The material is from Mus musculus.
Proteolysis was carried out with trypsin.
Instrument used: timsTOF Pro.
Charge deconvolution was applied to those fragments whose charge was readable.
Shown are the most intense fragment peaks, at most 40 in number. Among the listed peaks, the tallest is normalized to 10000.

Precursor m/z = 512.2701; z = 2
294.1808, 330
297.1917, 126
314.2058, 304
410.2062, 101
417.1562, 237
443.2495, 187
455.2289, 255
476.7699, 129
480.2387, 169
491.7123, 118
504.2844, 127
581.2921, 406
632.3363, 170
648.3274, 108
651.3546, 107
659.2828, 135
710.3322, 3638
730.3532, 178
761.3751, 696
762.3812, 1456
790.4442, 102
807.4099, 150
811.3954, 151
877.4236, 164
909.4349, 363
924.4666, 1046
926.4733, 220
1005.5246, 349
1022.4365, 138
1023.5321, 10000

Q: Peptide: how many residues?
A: Peptide length = 8 residues.

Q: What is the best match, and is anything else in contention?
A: VK[+86.0368]ETADFK (90%)

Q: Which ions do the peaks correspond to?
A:
294.1808  y2+
314.2058  b2+
417.1562  int ETAD
443.2495  b3+
480.2387  y4+
581.2921  y5+
710.3322  y6+
730.3532  b6+
877.4236  b7+
924.4666  y7+
1023.5321  precursor+

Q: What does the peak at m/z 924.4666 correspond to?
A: The peak at m/z 924.4666 is assigned to y7+, which represents the last 7 residues (KETADFK), charge 1+.

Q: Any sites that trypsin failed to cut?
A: No missed sites.

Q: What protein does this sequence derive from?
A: Filamin-A (Flna, Q8BTM8), residues 497 to 504.